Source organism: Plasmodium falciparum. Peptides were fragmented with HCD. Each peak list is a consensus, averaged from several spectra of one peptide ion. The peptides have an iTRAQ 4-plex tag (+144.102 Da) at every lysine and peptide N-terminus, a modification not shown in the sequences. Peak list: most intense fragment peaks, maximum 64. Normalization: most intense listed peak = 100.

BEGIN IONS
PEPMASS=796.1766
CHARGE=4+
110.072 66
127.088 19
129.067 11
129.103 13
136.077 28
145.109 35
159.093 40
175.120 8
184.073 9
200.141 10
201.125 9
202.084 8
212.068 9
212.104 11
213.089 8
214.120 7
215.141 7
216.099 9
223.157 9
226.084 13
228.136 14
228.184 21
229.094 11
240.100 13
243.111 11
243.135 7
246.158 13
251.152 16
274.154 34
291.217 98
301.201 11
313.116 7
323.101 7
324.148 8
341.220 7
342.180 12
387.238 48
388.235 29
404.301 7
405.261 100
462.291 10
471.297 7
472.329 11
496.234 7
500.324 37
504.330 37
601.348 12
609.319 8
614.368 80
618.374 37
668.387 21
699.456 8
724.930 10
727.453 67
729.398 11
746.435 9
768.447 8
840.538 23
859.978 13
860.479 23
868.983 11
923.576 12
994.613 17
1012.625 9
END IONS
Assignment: ELINLITAWHLSNSLEQTNNQNVNK
Posterior probability: 99%
Chemical formula: C133[13C]6H225N39[15N]2O44 | Share of listed intensity explained: 83% | Backbone bonds with an ion: 17 of 24
Fragment assignments: 110.07 is immonium H | 145.11 is tag ion | 159.09 is immonium W | 184.07 is internal SN-18 | 200.14 is internal IN-28 | 201.13 is internal LS | 202.08 is internal SN | 214.12 is internal NV | 215.14 is internal IT | 216.10 is internal TN | 223.16 is internal HL-28 | 228.14 is internal IN | 229.09 is internal NN | 243.11 is internal NQ | 243.14 is internal LE | 246.16 is a1 | 251.15 is internal HL | 274.15 is b1 | 291.22 is y1 | 324.15 is internal WH | 341.22 is internal LIN | 342.18 is internal QNV | 387.24 is b2 | 388.24 is y2-17 | 405.26 is y2 | 472.33 is a3 | 496.23 is internal TAWH | 500.32 is b3 | 504.33 is y3 | 601.35 is y4-17 | 614.37 is b4 | 618.37 is y4 | 668.39 is b10(2+) | 699.46 is a5 | 724.93 is b11(2+) | 727.45 is b5 | 746.44 is y5 | 768.45 is b12(2+) | 840.54 is b6 | 859.98 is b14-18(2+) | 860.48 is y6 | 868.98 is b14(2+) | 923.58 is b7-18 | 994.61 is b8-18 | 1012.63 is b8